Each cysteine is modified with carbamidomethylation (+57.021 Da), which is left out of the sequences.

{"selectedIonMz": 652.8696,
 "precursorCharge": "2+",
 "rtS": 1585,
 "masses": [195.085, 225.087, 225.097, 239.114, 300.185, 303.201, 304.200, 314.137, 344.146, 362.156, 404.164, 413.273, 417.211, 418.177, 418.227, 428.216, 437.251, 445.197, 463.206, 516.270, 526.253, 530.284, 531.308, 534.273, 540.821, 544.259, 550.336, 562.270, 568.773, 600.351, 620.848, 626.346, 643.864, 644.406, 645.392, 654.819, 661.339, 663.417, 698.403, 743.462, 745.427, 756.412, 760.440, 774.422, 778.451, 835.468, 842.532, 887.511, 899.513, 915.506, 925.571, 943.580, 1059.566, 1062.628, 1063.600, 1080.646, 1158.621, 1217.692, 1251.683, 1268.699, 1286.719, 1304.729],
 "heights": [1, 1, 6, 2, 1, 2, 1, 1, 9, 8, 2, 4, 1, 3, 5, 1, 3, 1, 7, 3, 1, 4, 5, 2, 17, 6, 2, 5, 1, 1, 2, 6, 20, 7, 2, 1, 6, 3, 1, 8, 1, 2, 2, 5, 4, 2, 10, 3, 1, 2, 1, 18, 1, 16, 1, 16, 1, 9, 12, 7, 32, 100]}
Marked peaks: {"225.097": "b2+", "239.114": "HT internal", "303.201": "y3+", "344.146": "b3-H2O+", "362.156": "b3+", "413.273": "TVVL internal", "418.227": "y4+", "437.251": "HTVV internal", "445.197": "b4-H2O+", "463.206": "b4+", "530.284": "b10++", "531.308": "y5+", "534.273": "a5+", "540.821": "y10++", "544.259": "b5-H2O+", "562.270": "b5+", "600.351": "y11-H2O++", "643.864": "parent-H2O++", "661.339": "b6+", "743.462": "y7+", "756.412": "b7-H2O+", "774.422": "b7+", "842.532": "y8+", "887.511": "b8+", "925.571": "y9-H2O+", "943.580": "y9+", "1059.566": "b10+", "1062.628": "y10-H2O+", "1063.600": "y10-NH3+", "1080.646": "y10+", "1158.621": "b11+", "1217.692": "y11+", "1304.729": "parent+"}
Top hit: SHHTVVLIDGVK
Assignment confidence: very high
Chemical formula: C58H97N17O17
Monoisotopic mass: 1303.7248 Da
Intensity explained: 74%
Backbone bonds with an ion: 11 of 11
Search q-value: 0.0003
From protein: Vitamin B12 receptor (CCNA_01826, A0A0H3C7I0)
Measured neutral mass: 1303.725 Da
Specificity: one end was not made by the enzyme
Stretches of unproven order: none

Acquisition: The sample was prepared from Caulobacter vibrioides NA1000. Recorded for this sample: strain: NA1000; material: whole cells. Digested with trypsin. Data were collected on timsTOF Pro.